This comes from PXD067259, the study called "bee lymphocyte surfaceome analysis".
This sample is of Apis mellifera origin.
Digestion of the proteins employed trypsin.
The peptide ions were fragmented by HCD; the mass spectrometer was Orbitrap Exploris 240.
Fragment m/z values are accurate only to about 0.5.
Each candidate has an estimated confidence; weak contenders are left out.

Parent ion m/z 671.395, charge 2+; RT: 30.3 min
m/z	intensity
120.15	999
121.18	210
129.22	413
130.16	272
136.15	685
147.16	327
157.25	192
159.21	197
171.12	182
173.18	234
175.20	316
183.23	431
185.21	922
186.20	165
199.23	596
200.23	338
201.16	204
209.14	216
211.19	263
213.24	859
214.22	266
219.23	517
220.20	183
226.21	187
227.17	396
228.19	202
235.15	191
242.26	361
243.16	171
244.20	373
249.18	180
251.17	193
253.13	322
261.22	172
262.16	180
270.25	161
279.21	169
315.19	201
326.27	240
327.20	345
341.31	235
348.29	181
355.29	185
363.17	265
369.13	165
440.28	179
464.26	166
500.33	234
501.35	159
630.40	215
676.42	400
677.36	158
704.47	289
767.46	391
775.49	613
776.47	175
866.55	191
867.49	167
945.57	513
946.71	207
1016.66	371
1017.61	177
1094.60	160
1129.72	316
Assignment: IVLAGIVSGTQQR
Probability: 0.99
Modifications: none | Cleavages seen: 6 of 12 | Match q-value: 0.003 | Source protein: Protein YIF1 (LOC551459, A0A7M7GMV2) | Location: 184-196 | Species: Apis mellifera | Precursor neutral mass: 1340.775 Da | Specificity: one end was not made by the enzyme | Stretches of unproven order: I1-V2, G5-I6, S8-Q12
Matched peaks:
175.20,y1
676.42,y6
775.49,y7
945.57,y9
1016.66,y10
1129.72,y11
213.24,b2
326.27,b3
157.25,y1-H2O
185.21,a2
677.36,y6 13C
776.47,y7 13C
946.71,y9 13C
1017.61,y10 13C